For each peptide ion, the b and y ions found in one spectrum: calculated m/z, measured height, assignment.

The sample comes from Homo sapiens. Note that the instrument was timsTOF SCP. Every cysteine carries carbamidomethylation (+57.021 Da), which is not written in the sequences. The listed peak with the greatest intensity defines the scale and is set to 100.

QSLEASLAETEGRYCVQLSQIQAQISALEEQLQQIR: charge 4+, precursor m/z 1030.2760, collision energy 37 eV
<peaks>
(288.20 66) = y2
(416.26 100) = y3
(458.22 18) = b4
(522.28 56) = y8++
(544.32 65) = y4
(657.40 77) = y5
(686.84 84) = b13++
(785.46 21) = y6
(800.41 59) = b8
(914.51 35) = y7
(1043.55 12) = y8
(1156.63 74) = y9
(1227.67 39) = y10
</peaks>

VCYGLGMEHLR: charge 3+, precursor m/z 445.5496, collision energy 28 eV
<peaks>
(213.13 1) = y3++
(260.11 8) = b2
(277.66 3) = y4++
(288.20 12) = y2
(343.18 4) = y5++
(371.69 8) = y6++
(423.17 1) = b3
(425.26 27) = y3
(428.23 7) = y7++
(456.74 7) = y8++
(480.19 3) = b4
(524.22 1) = b9++
(538.27 5) = y9++
(554.30 28) = y4
(593.28 1) = b5
(618.29 3) = y10++
(650.30 1) = b6
(685.35 20) = y5
(742.37 100) = y6
(855.45 14) = y7
(912.47 67) = y8
(1075.54 8) = y9
</peaks>

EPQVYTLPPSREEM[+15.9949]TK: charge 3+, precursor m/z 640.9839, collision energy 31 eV
<peaks>
(248.16 15) = y2
(355.16 19) = b3
(454.23 6) = b4
(497.24 13) = y8++
(545.76 98) = y9++
(602.31 15) = y10++
(617.29 7) = b5
(652.83 84) = y11++
(718.34 3) = b6
(734.36 100) = y12++
(783.90 13) = y13++
(896.41 10) = y7
(993.47 23) = y8
(1090.52 18) = y9
(1304.65 11) = y11
</peaks>

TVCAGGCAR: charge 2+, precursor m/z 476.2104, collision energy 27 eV
<peaks>
(201.12 1) = b2
(246.16 3) = y2
(361.15 7) = b3
(406.19 4) = y3
(432.19 1) = b4
(463.21 7) = y4
(489.21 2) = b5
(520.23 47) = y5
(591.27 58) = y6
(706.26 1) = b7
(751.30 100) = y7
(850.37 1) = y8
</peaks>

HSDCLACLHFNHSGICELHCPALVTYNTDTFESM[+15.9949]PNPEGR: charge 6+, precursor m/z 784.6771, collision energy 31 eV
<peaks>
(452.20 39) = y8++
(458.24 6) = y4
(572.28 29) = y5
(669.33 100) = y6
(816.37 54) = y7
(903.40 47) = y8
(1032.44 50) = y9
(1179.51 38) = y10
</peaks>

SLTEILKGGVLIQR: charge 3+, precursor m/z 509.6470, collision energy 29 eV
<peaks>
(416.26 66) = y3
(431.21 56) = b4
(435.78 70) = y8++
(492.32 100) = y9++
(613.39 27) = y11++
(663.91 79) = y12++
(720.45 61) = y13++
(742.46 84) = y7
(870.55 47) = y8
(899.52 7) = b9
(983.64 50) = y9
</peaks>

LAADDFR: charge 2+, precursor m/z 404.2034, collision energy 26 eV
<peaks>
(322.19 62) = y2
(437.21 100) = y3
(552.24 79) = y4
(623.28 96) = y5
(694.32 67) = y6
</peaks>

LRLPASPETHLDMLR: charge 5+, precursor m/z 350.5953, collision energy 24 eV
<peaks>
(270.19 57) = b2
(288.20 100) = y2
(383.28 65) = b3
(392.71 10) = y6++
(534.27 25) = y4
(551.37 71) = b5
(638.40 69) = b6
(647.35 42) = y5
(885.46 47) = y7
</peaks>